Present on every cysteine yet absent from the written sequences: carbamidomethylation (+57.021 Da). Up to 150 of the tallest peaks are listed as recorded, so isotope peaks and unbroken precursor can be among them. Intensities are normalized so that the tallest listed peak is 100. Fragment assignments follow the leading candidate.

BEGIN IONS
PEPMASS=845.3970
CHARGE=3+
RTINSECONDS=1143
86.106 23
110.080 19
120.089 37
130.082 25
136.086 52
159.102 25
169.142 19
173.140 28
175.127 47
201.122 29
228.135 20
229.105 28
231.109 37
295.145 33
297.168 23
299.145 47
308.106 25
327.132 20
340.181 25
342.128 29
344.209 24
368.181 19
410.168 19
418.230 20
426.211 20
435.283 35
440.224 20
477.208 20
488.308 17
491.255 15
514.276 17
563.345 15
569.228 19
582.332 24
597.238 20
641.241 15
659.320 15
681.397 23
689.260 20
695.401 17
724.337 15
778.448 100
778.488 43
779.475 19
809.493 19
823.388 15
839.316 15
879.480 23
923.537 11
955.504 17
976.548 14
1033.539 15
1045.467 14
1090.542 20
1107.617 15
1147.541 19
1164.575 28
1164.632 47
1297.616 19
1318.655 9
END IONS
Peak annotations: b2 at 327.132, b3-H2O at 410.168, y4 at 582.332, y5 at 681.397, y6 at 778.448, b7-H2O at 839.316, y7 at 879.480, y9-NH3 at 1090.542
Candidate: YYTEEGNWDLVGNNTPVFFIR
Match probability: 90%
Lower-ranked matches: none
Mods: none; Precursor mass error: -8.8 ppm; Matched intensity: 17%; Backbone bonds with an ion: 5 of 20; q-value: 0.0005; Observed mass: 2533.169 Da; Stretches of unproven order: T3-N14, F18-R21

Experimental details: Recorded for this sample: organism: Helicobacter pylori. For digestion, trypsin was used.